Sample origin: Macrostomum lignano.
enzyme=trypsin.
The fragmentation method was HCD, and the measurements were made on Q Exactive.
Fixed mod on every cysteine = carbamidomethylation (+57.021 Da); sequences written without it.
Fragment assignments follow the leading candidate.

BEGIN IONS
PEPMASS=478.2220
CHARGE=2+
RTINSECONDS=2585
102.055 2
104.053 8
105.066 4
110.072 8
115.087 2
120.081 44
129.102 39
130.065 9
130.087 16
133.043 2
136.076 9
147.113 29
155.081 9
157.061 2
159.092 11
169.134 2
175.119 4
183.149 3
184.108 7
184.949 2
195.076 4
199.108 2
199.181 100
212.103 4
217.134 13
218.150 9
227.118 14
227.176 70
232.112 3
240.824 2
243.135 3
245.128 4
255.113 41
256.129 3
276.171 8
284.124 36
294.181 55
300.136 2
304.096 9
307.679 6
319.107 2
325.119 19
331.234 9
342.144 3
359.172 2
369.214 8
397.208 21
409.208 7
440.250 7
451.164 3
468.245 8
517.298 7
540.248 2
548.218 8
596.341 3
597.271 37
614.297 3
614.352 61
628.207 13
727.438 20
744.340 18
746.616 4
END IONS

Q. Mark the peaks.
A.
147.113,y1 +K
294.181,y2 +F
409.208,y3 +D
540.248,y4 +M
597.271,y5 +G
744.340,y6 +F
212.103,b2 +NP
359.172,b3 +F
129.102,y1-H2O
130.087,y1-NH3
276.171,y2-H2O
195.076,b2-NH3
342.144,b3-NH3
184.108,a2
304.096,internal GMD
451.164,internal FGMD
548.218,internal PFGMD
104.053,imm(M)
120.081,imm(F)

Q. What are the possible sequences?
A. NPFGMDFK
Assignment confidence: 0.99
Other contenders: -

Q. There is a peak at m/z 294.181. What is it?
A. It is y2 at m/z 294.181: the last 2 residues (FK), charge 1+.

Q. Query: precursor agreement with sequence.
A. Taking 478.2207 as the calculated m/z, the error equals +2.6 ppm.